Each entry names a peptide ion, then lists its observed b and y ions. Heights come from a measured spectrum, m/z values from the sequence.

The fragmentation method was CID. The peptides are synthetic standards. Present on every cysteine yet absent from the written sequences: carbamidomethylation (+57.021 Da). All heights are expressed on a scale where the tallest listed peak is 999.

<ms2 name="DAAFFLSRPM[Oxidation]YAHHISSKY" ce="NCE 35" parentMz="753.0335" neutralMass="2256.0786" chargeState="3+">
<moz>258.108 405.177 436.225 484.240 552.245 553.275 576.779 597.324 658.311 665.329 675.319 734.383 762.359 796.886 830.888 853.428 871.442 887.430 908.462 926.962 930.946 974.462 1000.496 1005.515 1036.015 1038.510 1349.631</moz>
<int>90 50 20 50 40 30 10 40 10 30 100 60 70 320 70 480 30 100 70 999 30 30 589 10 220 80 20</int>
<label>"b3" "b4" "y7++" "y4" "b5" "y9++" "b10++" "y5" "b11++" "b6" "y11++" "y6" "b13++" "y13++" "b14++" "y14++" "y7" "b15++" "b8" "y15++" "b16++" "b17++" "y16++" "b9" "y17++" "b18++" "y11"</label>
</ms2>

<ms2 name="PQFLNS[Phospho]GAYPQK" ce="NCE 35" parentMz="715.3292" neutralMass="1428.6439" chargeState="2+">
<moz>226.119 275.171 372.224 373.187 486.271 535.287 600.314 602.774 606.325 663.346 666.803 767.312 830.344 895.371 944.387 1057.471 1058.434 1155.487 1204.540 1283.546</moz>
<int>100 20 400 160 80 210 80 50 40 120 999 10 40 30 90 70 140 10 160 50</int>
<label>"b2" "y2" "y3" "b3" "b4" "y4" "b5" "y10++" "y5" "y6" "y11++" "b6" "y7" "b8" "y8" "y9" "b9" "b10" "y10" "b11"</label>
</ms2>

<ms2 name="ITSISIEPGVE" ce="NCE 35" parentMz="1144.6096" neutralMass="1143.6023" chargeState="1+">
<moz>401.203 502.287 530.246 615.371 643.330 730.362 744.414 841.467 843.446 898.488 930.478 997.556</moz>
<int>320 20 230 40 30 110 330 50 40 90 30 999</int>
<label>"y4" "b5" "y5" "b6" "y6" "y7" "b7" "b8" "y8" "b9" "y9" "b10"</label>
</ms2>

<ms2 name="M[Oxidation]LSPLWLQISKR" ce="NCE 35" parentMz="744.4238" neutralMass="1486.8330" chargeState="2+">
<moz>261.127 303.214 348.159 372.740 390.246 445.212 465.780 503.330 522.322 558.296 570.848 614.364 631.389 657.368 670.906 857.459 930.552 985.518 1043.636 1098.602 1140.689 1185.634 1227.721 1313.729 1340.805</moz>
<int>264 29 206 59 176 59 88 176 59 118 793 999 382 88 323 118 411 88 88 88 999 59 235 59 59</int>
<label>"b2" "y2" "b3" "y6++" "y3" "b4" "y7++" "y4" "y8++" "b5" "y9++" "y10++" "y5" "b11++" "y11++" "b7" "y7" "b8" "y8" "b9" "y9" "b10" "y10" "b11" "y11"</label>
</ms2>

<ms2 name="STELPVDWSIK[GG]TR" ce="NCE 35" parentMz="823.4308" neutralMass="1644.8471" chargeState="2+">
<moz>276.167 318.130 431.214 518.305 528.266 608.328 627.335 631.389 664.870 718.421 729.391 742.362 779.915 904.500 928.441 1015.473 1019.527 1118.595 1128.557 1215.648 1328.732 1370.695 1471.743</moz>
<int>30 90 90 160 10 400 30 90 270 240 50 50 10 230 60 20 220 50 20 999 30 30 20</int>
<label>"y2" "b3" "b4" "y3" "b5" "y9++" "b6" "y4" "y10++" "y5" "y11++" "b7" "y12++" "y6" "b8" "b9" "y7" "y8" "b10" "y9" "y10" "b11" "b12"</label>
</ms2>

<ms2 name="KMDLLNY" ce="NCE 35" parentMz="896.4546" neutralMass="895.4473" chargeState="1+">
<moz>260.143 296.124 375.170 409.208 488.254 522.292 601.338 637.319 715.381 768.360</moz>
<int>20 30 180 30 240 60 999 40 809 60</int>
<label>"b2" "y2" "b3" "y3" "b4" "y4" "b5" "y5" "b6" "y6"</label>
</ms2>

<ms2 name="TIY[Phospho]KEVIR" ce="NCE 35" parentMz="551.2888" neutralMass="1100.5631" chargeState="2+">
<moz>175.119 215.139 288.203 387.271 444.223 458.169 500.765 516.314 586.264 644.409 715.306 814.375 887.439 927.459</moz>
<int>80 80 150 160 999 140 170 190 30 220 80 130 879 160</int>
<label>"y1" "b2" "y2" "y3" "y6++" "b3" "y7++" "y4" "b4" "y5" "b5" "b6" "y6" "b7"</label>
</ms2>

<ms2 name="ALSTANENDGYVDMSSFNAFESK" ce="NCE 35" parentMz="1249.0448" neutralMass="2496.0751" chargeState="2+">
<moz>363.187 444.245 510.256 558.288 581.293 687.331 695.336 801.374 842.404 916.401 929.436 973.422 1016.468 1027.426 1062.944 1113.468 1136.485 1147.509 1156.984 1213.526 1235.554 1262.536 1350.581 1361.604 1481.621 1524.667 1568.653 1581.689 1655.685 1696.716 1802.754 1810.759 1916.797 1939.801 1987.834</moz>
<int>30 10 170 20 120 50 260 30 210 180 529 30 699 20 30 150 140 450 290 40 130 999 210 689 140 140 100 410 40 180 50 240 60 100 100</int>
<label>"y3" "b5" "y4" "b6" "y5" "b7" "y6" "b8" "y7" "b9" "y8" "b10" "y9" "y18++" "y19++" "y20++" "b11" "y10" "y21++" "y22++" "b12" "y11" "b13" "y12" "b14" "y13" "b15" "y14" "b16" "y15" "b17" "y16" "b18" "y17" "b19"</label>
</ms2>

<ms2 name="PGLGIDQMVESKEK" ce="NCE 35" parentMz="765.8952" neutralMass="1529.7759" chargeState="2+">
<moz>268.166 276.155 325.187 404.250 438.271 489.750 491.282 547.263 553.298 603.805 620.325 628.321 632.316 681.357 688.858 692.842 717.369 719.393 812.397 850.434 911.466 978.492 1040.508 1093.519 1127.540 1206.604 1255.635 1263.625 1376.709 1384.678 1433.730</moz>
<int>100 110 200 60 350 30 539 40 999 80 390 50 260 110 440 490 450 370 160 330 280 839 500 919 130 140 290 310 30 110 40</int>
<label>"b3" "y2" "b4" "y3" "b5" "y8++" "y4" "y9++" "b6" "y10++" "y5" "b12++" "y11++" "b7" "y12++" "b13++" "y13++" "y6" "b8" "y7" "b9" "y8" "b10" "y9" "b11" "y10" "b12" "y11" "y12" "b13" "y13"</label>
</ms2>

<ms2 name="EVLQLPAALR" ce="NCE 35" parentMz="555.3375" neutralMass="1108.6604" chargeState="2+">
<moz>175.119 229.118 288.203 342.202 359.240 384.740 430.277 441.282 470.261 527.330 583.345 640.414 751.435 768.473 822.472 881.557</moz>
<int>10 50 50 40 30 50 20 240 80 999 180 380 20 170 10 80</int>
<label>"y1" "b2" "y2" "b3" "y3" "y7++" "y4" "y8++" "b4" "y5" "b5" "y6" "b7" "y7" "b8" "y8"</label>
</ms2>